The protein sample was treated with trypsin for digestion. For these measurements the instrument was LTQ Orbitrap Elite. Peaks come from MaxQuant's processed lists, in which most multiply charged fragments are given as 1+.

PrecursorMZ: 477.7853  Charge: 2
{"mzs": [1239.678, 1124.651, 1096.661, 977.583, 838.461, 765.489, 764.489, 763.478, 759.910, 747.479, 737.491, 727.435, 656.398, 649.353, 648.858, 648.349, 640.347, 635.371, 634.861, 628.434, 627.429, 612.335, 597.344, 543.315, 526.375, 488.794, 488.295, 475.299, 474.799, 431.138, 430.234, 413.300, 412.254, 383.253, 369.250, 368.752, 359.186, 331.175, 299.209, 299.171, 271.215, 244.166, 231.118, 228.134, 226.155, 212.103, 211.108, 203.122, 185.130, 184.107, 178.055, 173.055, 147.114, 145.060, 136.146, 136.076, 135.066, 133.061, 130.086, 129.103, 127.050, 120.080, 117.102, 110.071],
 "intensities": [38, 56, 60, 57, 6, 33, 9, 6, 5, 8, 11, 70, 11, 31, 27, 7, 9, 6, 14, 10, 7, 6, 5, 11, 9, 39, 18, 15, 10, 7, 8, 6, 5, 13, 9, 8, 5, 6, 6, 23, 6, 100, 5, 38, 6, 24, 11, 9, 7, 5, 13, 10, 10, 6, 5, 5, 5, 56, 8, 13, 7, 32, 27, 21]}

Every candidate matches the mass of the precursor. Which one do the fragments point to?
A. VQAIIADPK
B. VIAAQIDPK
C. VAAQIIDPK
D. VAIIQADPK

Candidate A.

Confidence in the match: very high, 99%
Annotated peaks:
- y1, 147.114
- y2, 244.166
- y4, 430.234
- y5, 543.315
- y6, 656.398
- y7, 727.435
- b2, 228.134
- b3, 299.171
- b4, 412.254
- y1-H2O, 129.103
- y1-NH3, 130.086
- y2-H2O, 226.155
- y8-NH3, 838.461
- b2-NH3, 211.108
- int. AIIA, 369.250